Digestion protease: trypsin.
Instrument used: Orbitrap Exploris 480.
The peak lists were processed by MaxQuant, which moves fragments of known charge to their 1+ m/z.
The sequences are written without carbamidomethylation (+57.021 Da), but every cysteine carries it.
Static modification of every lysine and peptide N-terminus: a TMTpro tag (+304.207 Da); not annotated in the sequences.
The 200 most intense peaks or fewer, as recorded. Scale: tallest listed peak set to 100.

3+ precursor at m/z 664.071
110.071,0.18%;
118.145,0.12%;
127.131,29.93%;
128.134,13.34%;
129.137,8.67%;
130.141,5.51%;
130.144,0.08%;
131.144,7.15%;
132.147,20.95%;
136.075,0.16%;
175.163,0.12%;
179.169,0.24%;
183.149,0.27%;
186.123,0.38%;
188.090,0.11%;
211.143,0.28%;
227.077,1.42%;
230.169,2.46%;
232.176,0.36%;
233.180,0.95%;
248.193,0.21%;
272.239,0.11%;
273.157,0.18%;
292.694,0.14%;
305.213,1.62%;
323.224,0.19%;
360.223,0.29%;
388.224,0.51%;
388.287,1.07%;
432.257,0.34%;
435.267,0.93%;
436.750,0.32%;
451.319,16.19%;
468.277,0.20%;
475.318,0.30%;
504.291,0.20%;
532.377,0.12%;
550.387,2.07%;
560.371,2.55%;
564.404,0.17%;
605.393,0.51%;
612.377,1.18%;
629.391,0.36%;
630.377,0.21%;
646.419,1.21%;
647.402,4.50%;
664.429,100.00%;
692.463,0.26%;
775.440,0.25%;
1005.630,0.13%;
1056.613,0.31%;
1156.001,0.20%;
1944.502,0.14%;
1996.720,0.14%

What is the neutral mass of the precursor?
Using (m/z − 1.00728) × 3, the mass is 1989.191 Da.

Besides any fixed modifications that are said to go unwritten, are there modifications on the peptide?
No, nothing to report.

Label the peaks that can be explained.
451.319 → y1
564.404 → y2
692.463 → y4
1005.630 → y7
475.318 → b2
612.377 → b3
775.440 → b4
388.224 → b4++
436.750 → b5++
1056.613 → b7
183.149 → internal-PI-CO
211.143 → internal-PI
110.071 → imm H
136.075 → imm Y
305.213 → intact tag
127.131 → reporter ion
128.134 → reporter ion
129.137 → reporter ion
130.141 → reporter ion
130.144 → reporter ion
131.144 → reporter ion
132.147 → reporter ion

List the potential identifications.
GLHYPIALEGALK
Conf.: secure, 99%
Competing matches: -

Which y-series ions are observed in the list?
y1, y2, y4 and y7.

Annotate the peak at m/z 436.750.
m/z 436.750: b5++, the first 5 residues (GLHYP), charge 2+.